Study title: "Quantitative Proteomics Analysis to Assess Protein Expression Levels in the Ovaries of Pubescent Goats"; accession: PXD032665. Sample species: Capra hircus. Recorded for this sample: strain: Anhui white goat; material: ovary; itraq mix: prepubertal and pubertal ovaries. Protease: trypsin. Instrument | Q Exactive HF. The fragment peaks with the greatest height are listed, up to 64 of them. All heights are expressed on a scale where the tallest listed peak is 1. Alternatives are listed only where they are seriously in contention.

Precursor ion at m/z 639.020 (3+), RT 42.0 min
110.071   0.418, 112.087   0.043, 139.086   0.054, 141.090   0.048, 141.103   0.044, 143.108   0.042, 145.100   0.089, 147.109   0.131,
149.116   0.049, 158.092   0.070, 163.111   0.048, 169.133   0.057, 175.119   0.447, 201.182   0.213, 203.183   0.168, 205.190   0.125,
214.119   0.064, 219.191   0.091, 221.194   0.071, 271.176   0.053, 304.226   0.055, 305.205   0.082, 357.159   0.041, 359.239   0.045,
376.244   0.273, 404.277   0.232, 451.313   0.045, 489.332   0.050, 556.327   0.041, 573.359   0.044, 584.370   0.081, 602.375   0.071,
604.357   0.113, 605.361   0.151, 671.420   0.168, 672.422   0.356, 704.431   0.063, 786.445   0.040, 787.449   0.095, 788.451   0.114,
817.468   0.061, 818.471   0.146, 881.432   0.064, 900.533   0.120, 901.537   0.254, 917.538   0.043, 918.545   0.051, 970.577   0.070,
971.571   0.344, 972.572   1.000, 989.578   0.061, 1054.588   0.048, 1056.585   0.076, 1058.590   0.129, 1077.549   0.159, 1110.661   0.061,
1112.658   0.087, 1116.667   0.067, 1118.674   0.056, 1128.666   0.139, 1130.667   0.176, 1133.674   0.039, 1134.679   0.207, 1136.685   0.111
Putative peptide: [iTRAQ8plex]-VPTHVPVC[Carbamidomethyl]VLGNYR
ID confidence: 0.90
Modifications: an iTRAQ 8-plex tag on the N-terminus and carbamidomethylation on C8 | Chemical formula: C79[13C]7H139N24[15N]O22S | Calculated monoisotopic mass: 1914.0452 Da | Share of listed intensity explained: 20% | Neutral mass: 1914.038 Da
Identified fragments:
* 110.071 = immonium H
* 112.087 = immonium R-NH3
* 158.092 = y(1)-NH3
* 175.119 = y(1)
* 404.277 = b(1)
* 584.370 = b(3)-H2O
* 602.375 = b(3)
* 881.432 = y(7)
* 917.538 = b(6)-H2O
* 1077.549 = y(9)
Likely co-fragmented peptide: [iTRAQ8plex]-ALDVNVALR/2 at m/z 637.89, with y(3) 359.239, b(2) 489.332, b(3) 604.357, y(6) 671.420, y(7) 786.445, b(5) 817.468